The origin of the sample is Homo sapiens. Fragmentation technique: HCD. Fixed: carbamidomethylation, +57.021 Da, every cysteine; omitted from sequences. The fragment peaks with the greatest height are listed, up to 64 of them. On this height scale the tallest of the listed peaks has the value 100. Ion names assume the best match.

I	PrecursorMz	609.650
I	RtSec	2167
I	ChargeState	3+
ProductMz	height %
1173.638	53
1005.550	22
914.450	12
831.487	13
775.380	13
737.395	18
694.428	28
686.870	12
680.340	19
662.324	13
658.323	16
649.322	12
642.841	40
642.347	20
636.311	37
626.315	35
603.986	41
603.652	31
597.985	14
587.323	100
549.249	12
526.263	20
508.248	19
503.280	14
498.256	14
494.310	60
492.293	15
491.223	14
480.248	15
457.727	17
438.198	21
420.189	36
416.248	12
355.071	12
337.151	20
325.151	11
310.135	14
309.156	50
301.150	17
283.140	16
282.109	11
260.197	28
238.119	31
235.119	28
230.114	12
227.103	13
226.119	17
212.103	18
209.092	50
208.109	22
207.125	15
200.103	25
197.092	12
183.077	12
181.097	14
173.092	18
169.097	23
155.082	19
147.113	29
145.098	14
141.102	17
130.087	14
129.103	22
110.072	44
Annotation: [(147.11, "y1 +K"), (260.20, "y2 +I"), (494.31, "y4 +PH"), (694.43, "y6 +SL"), (831.49, "y7 +H"), (416.25, "y7 2+"), (1005.55, "y9 +SS"), (503.28, "y9 2+"), (1173.64, "y11 +PA"), (587.32, "y11 2+"), (686.87, "y13 2+ +AQ"), (737.40, "y14 2+ +T"), (226.12, "b2 +QP"), (283.14, "b3 +G"), (526.26, "b6 +ATA"), (129.10, "y1-H2O"), (130.09, "y1-NH3"), (642.35, "y12-H2O 2+"), (642.84, "y12-NH3 2+"), (208.11, "b2-H2O"), (209.09, "b2-NH3"), (337.15, "b4-NH3"), (438.20, "b5-NH3"), (508.25, "b6-H2O"), (636.31, "b7-H2O"), (658.32, "b14-H2O 2+"), (775.38, "b16-H2O 2+"), (603.65, "prec-H2O 3+"), (603.99, "prec-NH3 3+"), (141.10, "int. PA-CO"), (145.10, "int. AT-CO"), (155.08, "int. PG"), (169.10, "int. PA"), (173.09, "int. AT"), (200.10, "int. AQ"), (207.13, "int. PH-CO"), (212.10, "int. GAT-H2O"), (230.11, "int. GAT"), (235.12, "int. PH"), (301.15, "int. TAQ"), (110.07, "imm(H)")]
Call: QPGATAQPASSHSLPHIK
Estimated confidence: 90%
Modified residues: none | Chemical formula: C79H127N25O25 | Calculated monoisotopic mass: 1825.9435 Da | Intensity explained: 72% | Bonds covered: 12 of 17 | Species: Homo sapiens